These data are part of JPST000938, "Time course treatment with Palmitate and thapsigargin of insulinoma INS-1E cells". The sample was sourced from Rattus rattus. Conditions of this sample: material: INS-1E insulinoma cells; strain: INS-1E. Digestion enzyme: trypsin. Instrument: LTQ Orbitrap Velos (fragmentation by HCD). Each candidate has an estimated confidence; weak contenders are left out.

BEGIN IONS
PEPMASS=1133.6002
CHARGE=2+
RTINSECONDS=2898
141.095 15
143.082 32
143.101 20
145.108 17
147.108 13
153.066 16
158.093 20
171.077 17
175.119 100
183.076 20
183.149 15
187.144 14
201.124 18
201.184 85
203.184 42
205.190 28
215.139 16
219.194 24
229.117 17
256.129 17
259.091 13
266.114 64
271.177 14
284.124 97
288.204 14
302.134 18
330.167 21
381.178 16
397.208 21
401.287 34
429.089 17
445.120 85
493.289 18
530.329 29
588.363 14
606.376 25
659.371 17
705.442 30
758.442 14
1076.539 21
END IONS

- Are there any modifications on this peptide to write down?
  Yep: acetylation on the N-terminus, an iTRAQ 8-plex tag on K8 and carbamidomethylation on C10.

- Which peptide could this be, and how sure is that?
  1. (ac)-ASTLDLDK(itraq8)GC(cam)TVEELLR: very high, 99%

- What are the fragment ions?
  158.093 (y1-NH3); 175.119 (y1); 183.076 (b2-H2O); 271.177 (y2-NH3); 284.124 (b3-H2O); 288.204 (y2); 302.134 (b3); 330.167 (internal-TLD); 397.208 (b4-H2O); 401.287 (y3); 530.329 (y4); 659.371 (y5); 758.442 (y6); 1076.539 (y9)

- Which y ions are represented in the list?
  y1, y2, y3, y4, y5, y6 and y9.

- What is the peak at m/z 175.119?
  m/z 175.119, ion y1, the last residue (R), charge 1+.